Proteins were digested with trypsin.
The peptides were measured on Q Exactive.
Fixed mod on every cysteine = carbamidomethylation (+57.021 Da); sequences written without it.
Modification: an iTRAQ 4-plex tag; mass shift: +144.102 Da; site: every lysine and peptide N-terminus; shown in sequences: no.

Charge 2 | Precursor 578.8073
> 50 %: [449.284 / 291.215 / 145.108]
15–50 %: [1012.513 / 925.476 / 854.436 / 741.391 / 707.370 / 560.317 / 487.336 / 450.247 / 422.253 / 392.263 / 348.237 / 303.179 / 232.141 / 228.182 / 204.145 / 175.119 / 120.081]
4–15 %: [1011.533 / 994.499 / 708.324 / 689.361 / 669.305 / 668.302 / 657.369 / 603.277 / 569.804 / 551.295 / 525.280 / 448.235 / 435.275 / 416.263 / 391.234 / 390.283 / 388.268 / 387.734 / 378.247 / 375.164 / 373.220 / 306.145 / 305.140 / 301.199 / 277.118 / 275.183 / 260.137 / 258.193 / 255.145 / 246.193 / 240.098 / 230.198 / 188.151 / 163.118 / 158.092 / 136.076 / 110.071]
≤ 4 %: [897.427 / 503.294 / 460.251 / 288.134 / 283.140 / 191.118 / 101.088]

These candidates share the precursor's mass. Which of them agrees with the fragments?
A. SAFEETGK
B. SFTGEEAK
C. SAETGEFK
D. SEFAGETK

The answer is SAFEETGK, option A.

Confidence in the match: almost certain
Fragment ions: 291.215 y1+ +K | 348.237 y2+ +G | 449.284 y3+ +T | 707.370 y5+ +EE | 854.436 y6+ +F | 925.476 y7+ +A | 232.141 b1+ +S | 303.179 b2+ +A | 450.247 b3+ +F | 560.317 y4-H2O+ | 689.361 y5-H2O+ | 204.145 a1+ | 275.183 a2+ | 422.253 a3+ | 569.804 precursor-H2O++ | 277.118 internal FE | 120.081 immonium F | 145.108 whole tag